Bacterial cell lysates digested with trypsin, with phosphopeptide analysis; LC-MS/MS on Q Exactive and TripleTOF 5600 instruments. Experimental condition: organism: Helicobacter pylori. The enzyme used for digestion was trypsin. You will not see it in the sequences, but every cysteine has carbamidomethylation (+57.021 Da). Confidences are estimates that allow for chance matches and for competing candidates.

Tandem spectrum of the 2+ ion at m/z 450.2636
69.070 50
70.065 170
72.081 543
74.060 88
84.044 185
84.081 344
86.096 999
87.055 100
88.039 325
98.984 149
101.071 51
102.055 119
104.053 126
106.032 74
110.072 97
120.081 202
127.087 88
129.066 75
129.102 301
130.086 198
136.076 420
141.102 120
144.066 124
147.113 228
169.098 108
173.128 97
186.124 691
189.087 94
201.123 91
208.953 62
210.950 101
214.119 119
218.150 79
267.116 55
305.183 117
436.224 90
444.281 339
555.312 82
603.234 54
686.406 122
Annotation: {"70.065": "immonium P", "72.081": "immonium V", "84.044": "immonium E-H2O", "84.081": "immonium K-NH3", "86.096": "immonium L/I", "87.055": "a1", "102.055": "immonium E", "129.102": "y1-H2O", "130.086": "y1-NH3", "147.113": "y1", "173.128": "int. SI-CO", "186.124": "a2", "201.123": "int. SI", "214.119": "b2", "444.281": "y4", "555.312": "y5-H2O", "686.406": "y6"}
Best hit: NVLEPSIK, 65%; or NVLEPSLK, 25%
Leucine and isoleucine cannot be told apart here.
Precursor neutral mass: 898.513 Da